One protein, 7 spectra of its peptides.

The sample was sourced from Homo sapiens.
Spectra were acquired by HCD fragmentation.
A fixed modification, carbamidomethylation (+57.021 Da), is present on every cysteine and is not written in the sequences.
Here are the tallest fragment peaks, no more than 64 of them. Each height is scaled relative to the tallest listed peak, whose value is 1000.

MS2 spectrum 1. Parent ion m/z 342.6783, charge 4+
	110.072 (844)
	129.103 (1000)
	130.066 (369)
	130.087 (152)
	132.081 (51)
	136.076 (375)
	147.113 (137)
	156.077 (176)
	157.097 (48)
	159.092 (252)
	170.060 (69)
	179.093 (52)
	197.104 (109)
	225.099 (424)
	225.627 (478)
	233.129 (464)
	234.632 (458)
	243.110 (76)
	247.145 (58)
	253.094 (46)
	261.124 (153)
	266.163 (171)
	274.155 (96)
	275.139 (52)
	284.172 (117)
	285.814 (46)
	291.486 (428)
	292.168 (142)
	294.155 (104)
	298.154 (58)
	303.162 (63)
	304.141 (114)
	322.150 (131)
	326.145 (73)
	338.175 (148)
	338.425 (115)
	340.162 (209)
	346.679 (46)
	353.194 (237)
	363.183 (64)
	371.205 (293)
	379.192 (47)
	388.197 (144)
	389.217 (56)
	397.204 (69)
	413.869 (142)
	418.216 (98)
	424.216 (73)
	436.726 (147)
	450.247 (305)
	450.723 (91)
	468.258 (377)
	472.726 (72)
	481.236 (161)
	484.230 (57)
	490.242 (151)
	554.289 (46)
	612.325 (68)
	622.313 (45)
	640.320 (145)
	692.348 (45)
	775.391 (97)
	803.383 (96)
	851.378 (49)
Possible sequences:
1) PYKWTSHPSHK (confidence 0.99)
Identified fragments:
	110.072 (844) (imm H)
	129.103 (1000) (y1-H2O)
	130.066 (369) (n/a)
	130.087 (152) (y1-NH3)
	132.081 (51) (n/a)
	136.076 (375) (imm Y)
	147.113 (137) (y1)
	156.077 (176) (n/a)
	157.097 (48) (n/a)
	159.092 (252) (imm W)
	170.060 (69) (n/a)
	179.093 (52) (n/a)
	197.104 (109) (SH-CO internal)
	225.099 (424) (SH internal)
	225.627 (478) (y4-H2O²⁺)
	233.129 (464) (a2)
	234.632 (458) (y4²⁺)
	243.110 (76) (n/a)
	247.145 (58) (n/a)
	253.094 (46) (n/a)
	261.124 (153) (b2)
	266.163 (171) (y2-H2O)
	274.155 (96) (n/a)
	275.139 (52) (n/a)
	284.172 (117) (y2)
	285.814 (46) (n/a)
	291.486 (428) (n/a)
	292.168 (142) (YK internal)
	294.155 (104) (y5-H2O²⁺)
	298.154 (58) (n/a)
	303.162 (63) (y5²⁺)
	304.141 (114) (SHP-H2O internal)
	322.150 (131) (SHP internal)
	326.145 (73) (TSH internal)
	338.175 (148) (p-H2O⁴⁺)
	338.425 (115) (p-H2O⁴⁺ isotope)
	340.162 (209) (n/a)
	346.679 (46) (y6²⁺)
	353.194 (237) (y3-H2O)
	363.183 (64) (n/a)
	371.205 (293) (y3)
	379.192 (47) (n/a)
	388.197 (144) (y7-H2O²⁺)
	389.217 (56) (b3)
	397.204 (69) (y7²⁺)
	413.869 (142) (n/a)
	418.216 (98) (n/a)
	424.216 (73) (y10³⁺)
	436.726 (147) (n/a)
	450.247 (305) (y4-H2O)
	450.723 (91) (b7²⁺)
	468.258 (377) (y4)
	472.726 (72) (n/a)
	481.236 (161) (y8-H2O²⁺)
	484.230 (57) (n/a)
	490.242 (151) (y8²⁺)
	554.289 (46) (y9²⁺)
	612.325 (68) (n/a)
	622.313 (45) (n/a)
	640.320 (145) (n/a)
	692.348 (45) (y6)
	775.391 (97) (y7-H2O)
	803.383 (96) (n/a)
	851.378 (49) (n/a)

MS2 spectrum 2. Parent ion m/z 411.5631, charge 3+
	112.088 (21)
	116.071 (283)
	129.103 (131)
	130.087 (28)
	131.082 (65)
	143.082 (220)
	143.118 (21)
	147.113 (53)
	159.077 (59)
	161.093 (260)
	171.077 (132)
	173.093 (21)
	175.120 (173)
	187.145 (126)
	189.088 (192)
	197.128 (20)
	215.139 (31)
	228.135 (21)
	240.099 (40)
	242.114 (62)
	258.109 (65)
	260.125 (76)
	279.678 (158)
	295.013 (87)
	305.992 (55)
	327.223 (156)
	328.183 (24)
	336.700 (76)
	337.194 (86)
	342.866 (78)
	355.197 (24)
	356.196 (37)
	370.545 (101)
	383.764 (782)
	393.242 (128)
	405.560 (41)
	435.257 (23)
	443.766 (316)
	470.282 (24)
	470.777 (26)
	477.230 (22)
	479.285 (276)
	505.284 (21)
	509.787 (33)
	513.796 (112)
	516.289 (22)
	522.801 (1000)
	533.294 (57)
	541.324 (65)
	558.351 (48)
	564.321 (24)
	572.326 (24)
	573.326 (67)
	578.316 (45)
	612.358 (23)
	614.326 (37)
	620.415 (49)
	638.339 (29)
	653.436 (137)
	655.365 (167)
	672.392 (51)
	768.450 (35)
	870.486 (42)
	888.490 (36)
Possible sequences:
1) STSATINGGLRR (confidence 0.99)
Identified fragments:
	112.088 (21) (imm R-NH3)
	116.071 (283) (n/a)
	129.103 (131) (n/a)
	130.087 (28) (n/a)
	131.082 (65) (SA-CO internal)
	143.082 (220) (n/a)
	143.118 (21) (n/a)
	147.113 (53) (n/a)
	159.077 (59) (SA internal)
	161.093 (260) (a2)
	171.077 (132) (b2-H2O)
	173.093 (21) (AT internal)
	175.120 (173) (y1)
	187.145 (126) (TI-CO internal)
	189.088 (192) (b2)
	197.128 (20) (TI-H2O internal)
	215.139 (31) (TI internal)
	228.135 (21) (IN internal)
	240.099 (40) (n/a)
	242.114 (62) (TSA-H2O internal)
	258.109 (65) (b3-H2O)
	260.125 (76) (TSA internal)
	279.678 (158) (y5²⁺)
	295.013 (87) (n/a)
	305.992 (55) (n/a)
	327.223 (156) (n/a)
	328.183 (24) (y6-NH3²⁺)
	336.700 (76) (y6²⁺)
	337.194 (86) (n/a)
	342.866 (78) (n/a)
	355.197 (24) (n/a)
	356.196 (37) (n/a)
	370.545 (101) (n/a)
	383.764 (782) (n/a)
	393.242 (128) (y7²⁺)
	405.560 (41) (p-H2O³⁺)
	435.257 (23) (y8-NH3²⁺)
	443.766 (316) (y8²⁺)
	470.282 (24) (y9-H2O²⁺)
	470.777 (26) (n/a)
	477.230 (22) (n/a)
	479.285 (276) (y9²⁺)
	505.284 (21) (n/a)
	509.787 (33) (n/a)
	513.796 (112) (y10-H2O²⁺)
	516.289 (22) (n/a)
	522.801 (1000) (y10²⁺)
	533.294 (57) (n/a)
	541.324 (65) (y5-NH3)
	558.351 (48) (y5)
	564.321 (24) (y11-H2O²⁺)
	572.326 (24) (n/a)
	573.326 (67) (y11²⁺)
	578.316 (45) (n/a)
	612.358 (23) (n/a)
	614.326 (37) (n/a)
	620.415 (49) (n/a)
	638.339 (29) (n/a)
	653.436 (137) (n/a)
	655.365 (167) (y6-NH3)
	672.392 (51) (y6)
	768.450 (35) (y7-NH3)
	870.486 (42) (n/a)
	888.490 (36) (n/a)

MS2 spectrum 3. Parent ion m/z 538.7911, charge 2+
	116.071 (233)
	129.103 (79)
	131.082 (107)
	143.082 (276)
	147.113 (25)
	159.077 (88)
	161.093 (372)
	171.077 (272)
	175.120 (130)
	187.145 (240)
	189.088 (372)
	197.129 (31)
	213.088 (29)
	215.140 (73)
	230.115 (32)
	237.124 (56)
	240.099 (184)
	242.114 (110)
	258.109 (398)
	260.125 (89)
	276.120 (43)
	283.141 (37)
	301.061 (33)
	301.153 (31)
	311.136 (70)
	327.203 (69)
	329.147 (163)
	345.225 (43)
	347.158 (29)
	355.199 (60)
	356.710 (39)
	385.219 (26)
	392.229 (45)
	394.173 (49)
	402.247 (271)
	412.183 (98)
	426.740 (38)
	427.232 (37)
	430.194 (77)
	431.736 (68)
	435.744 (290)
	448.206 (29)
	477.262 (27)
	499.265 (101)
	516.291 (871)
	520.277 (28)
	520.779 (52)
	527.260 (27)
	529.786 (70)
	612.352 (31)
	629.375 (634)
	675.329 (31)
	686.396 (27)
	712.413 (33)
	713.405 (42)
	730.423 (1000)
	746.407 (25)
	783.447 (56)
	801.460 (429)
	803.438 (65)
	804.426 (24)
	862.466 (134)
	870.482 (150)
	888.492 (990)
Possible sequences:
1) STSATINGGLR (confidence 0.99)
Identified fragments:
	116.071 (233) (n/a)
	129.103 (79) (n/a)
	131.082 (107) (SA-CO internal)
	143.082 (276) (n/a)
	147.113 (25) (n/a)
	159.077 (88) (SA internal)
	161.093 (372) (a2)
	171.077 (272) (b2-H2O)
	175.120 (130) (y1)
	187.145 (240) (TI-CO internal)
	189.088 (372) (b2)
	197.129 (31) (TI-H2O internal)
	213.088 (29) (n/a)
	215.140 (73) (TI internal)
	230.115 (32) (n/a)
	237.124 (56) (n/a)
	240.099 (184) (n/a)
	242.114 (110) (TSA-H2O internal)
	258.109 (398) (b3-H2O)
	260.125 (89) (TSA internal)
	276.120 (43) (b3)
	283.141 (37) (n/a)
	301.061 (33) (n/a)
	301.153 (31) (n/a)
	311.136 (70) (n/a)
	327.203 (69) (n/a)
	329.147 (163) (b4-H2O)
	345.225 (43) (y3)
	347.158 (29) (b4)
	355.199 (60) (n/a)
	356.710 (39) (y7-H2O²⁺)
	385.219 (26) (y4-NH3)
	392.229 (45) (y8-H2O²⁺)
	394.173 (49) (n/a)
	402.247 (271) (y4)
	412.183 (98) (n/a)
	426.740 (38) (n/a)
	427.232 (37) (n/a)
	430.194 (77) (b5-H2O)
	431.736 (68) (n/a)
	435.744 (290) (y9-H2O²⁺)
	448.206 (29) (b5)
	477.262 (27) (n/a)
	499.265 (101) (y5-NH3)
	516.291 (871) (y5)
	520.277 (28) (n/a)
	520.779 (52) (n/a)
	527.260 (27) (n/a)
	529.786 (70) (p-H2O²⁺)
	612.352 (31) (y6-NH3)
	629.375 (634) (y6)
	675.329 (31) (b7)
	686.396 (27) (n/a)
	712.413 (33) (y7-H2O)
	713.405 (42) (n/a)
	730.423 (1000) (y7)
	746.407 (25) (n/a)
	783.447 (56) (y8-H2O)
	801.460 (429) (y8)
	803.438 (65) (n/a)
	804.426 (24) (n/a)
	862.466 (134) (n/a)
	870.482 (150) (y9-H2O)
	888.492 (990) (y9)

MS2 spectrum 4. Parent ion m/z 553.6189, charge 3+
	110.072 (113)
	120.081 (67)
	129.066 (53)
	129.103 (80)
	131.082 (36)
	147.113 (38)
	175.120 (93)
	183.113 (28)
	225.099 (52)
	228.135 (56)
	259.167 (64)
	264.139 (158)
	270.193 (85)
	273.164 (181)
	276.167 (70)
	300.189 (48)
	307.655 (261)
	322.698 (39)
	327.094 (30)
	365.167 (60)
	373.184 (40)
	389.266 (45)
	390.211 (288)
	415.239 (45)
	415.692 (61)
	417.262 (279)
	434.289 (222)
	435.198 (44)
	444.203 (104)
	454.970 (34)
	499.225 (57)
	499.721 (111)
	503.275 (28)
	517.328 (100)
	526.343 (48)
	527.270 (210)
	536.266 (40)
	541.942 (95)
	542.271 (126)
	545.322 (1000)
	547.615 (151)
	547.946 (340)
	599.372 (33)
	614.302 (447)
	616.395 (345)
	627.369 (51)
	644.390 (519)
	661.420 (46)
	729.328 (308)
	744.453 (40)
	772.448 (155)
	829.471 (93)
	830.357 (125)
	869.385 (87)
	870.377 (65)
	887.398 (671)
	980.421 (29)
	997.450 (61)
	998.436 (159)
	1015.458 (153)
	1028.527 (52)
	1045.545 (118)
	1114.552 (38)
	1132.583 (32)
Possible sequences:
1) RLFQVQGTDSHNTR (confidence 0.99)
Identified fragments:
	110.072 (113) (imm H)
	120.081 (67) (imm F)
	129.066 (53) (n/a)
	129.103 (80) (n/a)
	131.082 (36) (n/a)
	147.113 (38) (n/a)
	175.120 (93) (y1)
	183.113 (28) (n/a)
	225.099 (52) (SH internal)
	228.135 (56) (QV internal)
	259.167 (64) (n/a)
	264.139 (158) (y4²⁺)
	270.193 (85) (b2)
	273.164 (181) (b4²⁺)
	276.167 (70) (y2)
	300.189 (48) (n/a)
	307.655 (261) (y5²⁺)
	322.698 (39) (b5²⁺)
	327.094 (30) (n/a)
	365.167 (60) (y6²⁺)
	373.184 (40) (y3-NH3)
	389.266 (45) (a3)
	390.211 (288) (y3)
	415.239 (45) (b7²⁺)
	415.692 (61) (y7²⁺)
	417.262 (279) (b3)
	434.289 (222) (n/a)
	435.198 (44) (y8-H2O²⁺)
	444.203 (104) (y8²⁺)
	454.970 (34) (n/a)
	499.225 (57) (y9-H2O²⁺)
	499.721 (111) (y9-NH3²⁺)
	503.275 (28) (n/a)
	517.328 (100) (a4)
	526.343 (48) (n/a)
	527.270 (210) (y4)
	536.266 (40) (n/a)
	541.942 (95) (n/a)
	542.271 (126) (n/a)
	545.322 (1000) (b4)
	547.615 (151) (p-H2O³⁺)
	547.946 (340) (p-NH3³⁺)
	599.372 (33) (n/a)
	614.302 (447) (y5)
	616.395 (345) (a5)
	627.369 (51) (b5-NH3)
	644.390 (519) (b5)
	661.420 (46) (n/a)
	729.328 (308) (y6)
	744.453 (40) (a6)
	772.448 (155) (b6)
	829.471 (93) (b7)
	830.357 (125) (n/a)
	869.385 (87) (y8-H2O)
	870.377 (65) (y8-NH3)
	887.398 (671) (y8)
	980.421 (29) (n/a)
	997.450 (61) (y9-H2O)
	998.436 (159) (y9-NH3)
	1015.458 (153) (y9)
	1028.527 (52) (b9-NH3)
	1045.545 (118) (b9)
	1114.552 (38) (n/a)
	1132.583 (32) (b10)

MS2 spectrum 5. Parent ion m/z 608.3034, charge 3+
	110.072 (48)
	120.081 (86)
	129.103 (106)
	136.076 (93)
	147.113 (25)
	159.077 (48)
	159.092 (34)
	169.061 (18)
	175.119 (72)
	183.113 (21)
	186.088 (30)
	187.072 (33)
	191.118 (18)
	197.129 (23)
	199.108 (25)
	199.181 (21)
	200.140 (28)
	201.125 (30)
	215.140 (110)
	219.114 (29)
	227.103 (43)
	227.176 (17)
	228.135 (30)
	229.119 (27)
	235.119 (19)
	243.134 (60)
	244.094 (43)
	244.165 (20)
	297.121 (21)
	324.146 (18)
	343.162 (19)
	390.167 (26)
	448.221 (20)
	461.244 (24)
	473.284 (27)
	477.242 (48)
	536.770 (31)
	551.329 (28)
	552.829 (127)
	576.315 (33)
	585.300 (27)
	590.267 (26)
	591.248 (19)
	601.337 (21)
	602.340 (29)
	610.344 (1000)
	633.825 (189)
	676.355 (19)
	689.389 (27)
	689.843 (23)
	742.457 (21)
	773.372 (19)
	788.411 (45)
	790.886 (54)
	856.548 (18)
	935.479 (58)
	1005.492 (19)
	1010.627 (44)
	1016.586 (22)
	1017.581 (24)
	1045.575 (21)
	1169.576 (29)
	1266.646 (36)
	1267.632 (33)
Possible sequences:
1) LEGQEPPHFWEALGGR (confidence 0.99)
Identified fragments:
	110.072 (48) (imm H)
	120.081 (86) (imm F)
	129.103 (106) (n/a)
	136.076 (93) (n/a)
	147.113 (25) (n/a)
	159.077 (48) (n/a)
	159.092 (34) (imm W)
	169.061 (18) (n/a)
	175.119 (72) (y1)
	183.113 (21) (n/a)
	186.088 (30) (n/a)
	187.072 (33) (n/a)
	191.118 (18) (n/a)
	197.129 (23) (n/a)
	199.108 (25) (n/a)
	199.181 (21) (n/a)
	200.140 (28) (n/a)
	201.125 (30) (n/a)
	215.140 (110) (a2)
	219.114 (29) (n/a)
	227.103 (43) (n/a)
	227.176 (17) (n/a)
	228.135 (30) (LGG internal)
	229.119 (27) (n/a)
	235.119 (19) (n/a)
	243.134 (60) (b2)
	244.094 (43) (n/a)
	244.165 (20) (n/a)
	297.121 (21) (n/a)
	324.146 (18) (n/a)
	343.162 (19) (n/a)
	390.167 (26) (n/a)
	448.221 (20) (n/a)
	461.244 (24) (n/a)
	473.284 (27) (y5)
	477.242 (48) (n/a)
	536.770 (31) (y9²⁺)
	551.329 (28) (n/a)
	552.829 (127) (n/a)
	576.315 (33) (n/a)
	585.300 (27) (y10²⁺)
	590.267 (26) (n/a)
	591.248 (19) (n/a)
	601.337 (21) (n/a)
	602.340 (29) (n/a)
	610.344 (1000) (n/a)
	633.825 (189) (y11²⁺)
	676.355 (19) (n/a)
	689.389 (27) (n/a)
	689.843 (23) (y12-NH3²⁺)
	742.457 (21) (n/a)
	773.372 (19) (n/a)
	788.411 (45) (y7)
	790.886 (54) (y14²⁺)
	856.548 (18) (n/a)
	935.479 (58) (y8)
	1005.492 (19) (n/a)
	1010.627 (44) (n/a)
	1016.586 (22) (n/a)
	1017.581 (24) (n/a)
	1045.575 (21) (n/a)
	1169.576 (29) (y10)
	1266.646 (36) (y11)
	1267.632 (33) (n/a)

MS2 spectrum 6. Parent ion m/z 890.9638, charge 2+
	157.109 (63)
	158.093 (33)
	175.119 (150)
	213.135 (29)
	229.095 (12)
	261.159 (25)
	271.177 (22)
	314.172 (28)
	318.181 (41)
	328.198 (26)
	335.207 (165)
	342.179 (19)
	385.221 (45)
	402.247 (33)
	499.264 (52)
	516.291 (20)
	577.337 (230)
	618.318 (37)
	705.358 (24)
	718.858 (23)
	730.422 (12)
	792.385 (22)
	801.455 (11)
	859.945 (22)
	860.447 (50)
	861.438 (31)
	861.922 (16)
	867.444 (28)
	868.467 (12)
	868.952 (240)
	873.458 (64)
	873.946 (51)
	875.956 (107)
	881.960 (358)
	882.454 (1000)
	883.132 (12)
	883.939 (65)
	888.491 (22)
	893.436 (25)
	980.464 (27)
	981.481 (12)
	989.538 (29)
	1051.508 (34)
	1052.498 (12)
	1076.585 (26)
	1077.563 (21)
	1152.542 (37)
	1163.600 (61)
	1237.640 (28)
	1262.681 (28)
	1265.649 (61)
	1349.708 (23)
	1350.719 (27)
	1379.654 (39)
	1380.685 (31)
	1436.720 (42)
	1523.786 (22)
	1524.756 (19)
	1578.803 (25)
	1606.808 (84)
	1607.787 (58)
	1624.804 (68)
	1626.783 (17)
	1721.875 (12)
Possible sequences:
1) RTSSSVSSTSATINGGLR (confidence 0.99)
Identified fragments:
	157.109 (63) (y1-H2O)
	158.093 (33) (y1-NH3)
	175.119 (150) (y1)
	213.135 (29) (n/a)
	229.095 (12) (NGG internal)
	261.159 (25) (n/a)
	271.177 (22) (y2-NH3)
	314.172 (28) (n/a)
	318.181 (41) (n/a)
	328.198 (26) (y3-NH3)
	335.207 (165) (n/a)
	342.179 (19) (INGG internal)
	385.221 (45) (y4-NH3)
	402.247 (33) (y4)
	499.264 (52) (y5-NH3)
	516.291 (20) (y5)
	577.337 (230) (n/a)
	618.318 (37) (b6)
	705.358 (24) (b7)
	718.858 (23) (b15²⁺)
	730.422 (12) (y7)
	792.385 (22) (b8)
	801.455 (11) (y8)
	859.945 (22) (n/a)
	860.447 (50) (n/a)
	861.438 (31) (n/a)
	861.922 (16) (n/a)
	867.444 (28) (n/a)
	868.467 (12) (n/a)
	868.952 (240) (n/a)
	873.458 (64) (n/a)
	873.946 (51) (n/a)
	875.956 (107) (n/a)
	881.960 (358) (p-H2O²⁺)
	882.454 (1000) (p-NH3²⁺)
	883.132 (12) (n/a)
	883.939 (65) (n/a)
	888.491 (22) (y9)
	893.436 (25) (b9)
	980.464 (27) (b10)
	981.481 (12) (n/a)
	989.538 (29) (y10)
	1051.508 (34) (b11)
	1052.498 (12) (n/a)
	1076.585 (26) (y11)
	1077.563 (21) (n/a)
	1152.542 (37) (b12)
	1163.600 (61) (y12)
	1237.640 (28) (a13)
	1262.681 (28) (y13)
	1265.649 (61) (b13)
	1349.708 (23) (y14)
	1350.719 (27) (y14 isotope)
	1379.654 (39) (b14)
	1380.685 (31) (n/a)
	1436.720 (42) (b15)
	1523.786 (22) (y16)
	1524.756 (19) (n/a)
	1578.803 (25) (n/a)
	1606.808 (84) (b17)
	1607.787 (58) (y17-NH3)
	1624.804 (68) (y17)
	1626.783 (17) (n/a)
	1721.875 (12) (n/a)

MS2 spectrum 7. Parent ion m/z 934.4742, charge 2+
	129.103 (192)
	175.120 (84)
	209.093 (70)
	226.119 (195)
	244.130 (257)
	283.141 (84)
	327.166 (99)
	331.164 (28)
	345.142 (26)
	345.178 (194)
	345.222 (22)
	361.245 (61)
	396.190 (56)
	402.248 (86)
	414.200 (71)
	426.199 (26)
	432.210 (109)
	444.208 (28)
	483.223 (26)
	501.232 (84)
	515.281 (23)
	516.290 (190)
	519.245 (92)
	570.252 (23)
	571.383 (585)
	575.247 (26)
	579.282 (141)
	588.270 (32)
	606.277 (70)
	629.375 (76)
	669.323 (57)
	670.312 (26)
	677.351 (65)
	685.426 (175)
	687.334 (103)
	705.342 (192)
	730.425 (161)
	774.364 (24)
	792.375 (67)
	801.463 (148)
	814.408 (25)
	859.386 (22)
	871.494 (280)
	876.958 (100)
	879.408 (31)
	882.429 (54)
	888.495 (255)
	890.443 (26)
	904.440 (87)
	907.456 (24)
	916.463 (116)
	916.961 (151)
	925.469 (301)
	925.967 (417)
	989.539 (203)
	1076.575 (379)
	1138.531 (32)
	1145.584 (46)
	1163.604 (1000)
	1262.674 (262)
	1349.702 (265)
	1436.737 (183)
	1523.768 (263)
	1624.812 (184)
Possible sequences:
1) SRTSSSVSSTSATINGGLR (confidence 0.90)
Identified fragments:
	129.103 (192) (n/a)
	175.120 (84) (y1)
	209.093 (70) (n/a)
	226.119 (195) (n/a)
	244.130 (257) (n/a)
	283.141 (84) (n/a)
	327.166 (99) (n/a)
	331.164 (28) (n/a)
	345.142 (26) (n/a)
	345.178 (194) (n/a)
	345.222 (22) (y3)
	361.245 (61) (n/a)
	396.190 (56) (n/a)
	402.248 (86) (y4)
	414.200 (71) (n/a)
	426.199 (26) (n/a)
	432.210 (109) (n/a)
	444.208 (28) (n/a)
	483.223 (26) (n/a)
	501.232 (84) (b5-H2O)
	515.281 (23) (n/a)
	516.290 (190) (y5)
	519.245 (92) (b5)
	570.252 (23) (n/a)
	571.383 (585) (n/a)
	575.247 (26) (n/a)
	579.282 (141) (n/a)
	588.270 (32) (b6-H2O)
	606.277 (70) (b6)
	629.375 (76) (y6)
	669.323 (57) (n/a)
	670.312 (26) (n/a)
	677.351 (65) (n/a)
	685.426 (175) (n/a)
	687.334 (103) (b7-H2O)
	705.342 (192) (b7)
	730.425 (161) (y7)
	774.364 (24) (b8-H2O)
	792.375 (67) (b8)
	801.463 (148) (y8)
	814.408 (25) (n/a)
	859.386 (22) (n/a)
	871.494 (280) (n/a)
	876.958 (100) (n/a)
	879.408 (31) (b9)
	882.429 (54) (n/a)
	888.495 (255) (y9)
	890.443 (26) (n/a)
	904.440 (87) (n/a)
	907.456 (24) (n/a)
	916.463 (116) (n/a)
	916.961 (151) (n/a)
	925.469 (301) (p-H2O²⁺)
	925.967 (417) (p-NH3²⁺)
	989.539 (203) (y10)
	1076.575 (379) (y11)
	1138.531 (32) (b12)
	1145.584 (46) (y12-H2O)
	1163.604 (1000) (y12)
	1262.674 (262) (y13)
	1349.702 (265) (y14)
	1436.737 (183) (y15)
	1523.768 (263) (y16)
	1624.812 (184) (y17)

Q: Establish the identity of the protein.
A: Villin-like protein (VILL, O15195).

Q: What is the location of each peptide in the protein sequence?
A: RLFQVQGTDSHNTR (509-522), LEGQEPPHFWEALGGR (579-594), PYKWTSHPSHK (707-717), SRTSSSVSSTSATINGGLR (779-797), RTSSSVSSTSATINGGLR (780-797), STSATINGGLR (787-797), STSATINGGLRR (787-798).

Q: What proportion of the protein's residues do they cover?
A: 61 out of 856 residues (7%).